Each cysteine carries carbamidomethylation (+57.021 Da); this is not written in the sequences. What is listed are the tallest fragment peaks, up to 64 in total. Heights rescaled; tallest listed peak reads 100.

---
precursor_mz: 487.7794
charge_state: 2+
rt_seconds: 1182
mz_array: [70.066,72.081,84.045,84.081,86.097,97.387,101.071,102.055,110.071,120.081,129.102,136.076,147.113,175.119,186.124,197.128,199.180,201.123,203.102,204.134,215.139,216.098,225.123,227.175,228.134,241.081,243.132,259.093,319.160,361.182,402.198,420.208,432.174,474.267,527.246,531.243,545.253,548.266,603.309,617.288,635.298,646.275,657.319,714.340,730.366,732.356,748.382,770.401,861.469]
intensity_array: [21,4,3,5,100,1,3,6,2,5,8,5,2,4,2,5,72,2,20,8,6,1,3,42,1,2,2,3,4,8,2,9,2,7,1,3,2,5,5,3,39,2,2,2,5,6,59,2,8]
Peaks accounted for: y1 = 147.11, y2 = 204.13, y3 = 319.16, y4 = 420.21, y5 = 548.27, y6 = 635.30, y7 = 748.38, y8 = 861.47, b2 = 227.18, y1-H2O = 129.10, y2-H2O = 186.12, y4-H2O = 402.20, y5-NH3 = 531.24, y6-H2O = 617.29, y7-H2O = 730.37, a2 = 199.18, internal IS = 201.12, internal SQ = 216.10, internal SQTD = 432.17, imm(Q-NH3) = 84.05, imm(K-NH3) = 84.08, imm(L/I) = 86.10, imm(Q) = 101.07
Suggested sequence: LLISQTDGK (0.99)
Molecular formula: C42H75N11O15
Precursor error: -0.2 ppm
Intensity explained: 76%
Backbone bonds with an ion: 8 of 8
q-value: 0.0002
Species: Nezara viridula
Residues whose order the peaks leave open: none

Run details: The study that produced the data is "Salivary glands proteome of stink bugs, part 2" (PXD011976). The material is from Nezara viridula. Digestion was done with trypsin. The instrument in this experiment was Q Exactive Plus.